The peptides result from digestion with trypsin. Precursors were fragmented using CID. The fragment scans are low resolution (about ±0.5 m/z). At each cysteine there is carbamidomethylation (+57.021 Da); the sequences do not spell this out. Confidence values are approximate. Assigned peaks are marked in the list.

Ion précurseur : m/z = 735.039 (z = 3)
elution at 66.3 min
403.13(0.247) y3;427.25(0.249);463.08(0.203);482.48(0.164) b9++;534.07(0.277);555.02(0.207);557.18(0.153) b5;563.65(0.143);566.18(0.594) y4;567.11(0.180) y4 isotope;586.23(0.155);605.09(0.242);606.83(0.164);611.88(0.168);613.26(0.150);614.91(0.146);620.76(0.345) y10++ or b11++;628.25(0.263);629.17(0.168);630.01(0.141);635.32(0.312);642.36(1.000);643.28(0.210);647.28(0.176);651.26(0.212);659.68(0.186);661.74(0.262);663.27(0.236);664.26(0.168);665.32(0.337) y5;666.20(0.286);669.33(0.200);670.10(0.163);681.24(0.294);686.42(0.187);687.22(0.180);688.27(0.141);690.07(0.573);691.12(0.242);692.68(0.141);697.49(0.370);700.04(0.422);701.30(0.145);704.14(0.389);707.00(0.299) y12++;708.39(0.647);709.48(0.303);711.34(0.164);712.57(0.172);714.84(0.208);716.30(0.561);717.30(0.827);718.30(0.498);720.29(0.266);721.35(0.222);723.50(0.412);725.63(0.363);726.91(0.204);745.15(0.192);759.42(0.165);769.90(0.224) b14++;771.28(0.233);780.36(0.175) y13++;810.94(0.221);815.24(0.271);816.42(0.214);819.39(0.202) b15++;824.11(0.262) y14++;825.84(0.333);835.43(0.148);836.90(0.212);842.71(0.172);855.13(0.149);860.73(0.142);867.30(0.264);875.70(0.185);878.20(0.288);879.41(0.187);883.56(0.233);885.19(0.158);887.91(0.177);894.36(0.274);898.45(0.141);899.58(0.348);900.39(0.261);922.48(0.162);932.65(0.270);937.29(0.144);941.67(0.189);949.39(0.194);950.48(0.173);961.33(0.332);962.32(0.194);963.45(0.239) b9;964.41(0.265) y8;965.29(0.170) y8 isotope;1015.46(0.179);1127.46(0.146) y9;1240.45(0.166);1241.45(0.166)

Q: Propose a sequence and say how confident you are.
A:
1. DKISISFGDLYGNQVYVER	99%

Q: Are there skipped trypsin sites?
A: Missed cleavages: 1; C-terminal to K2.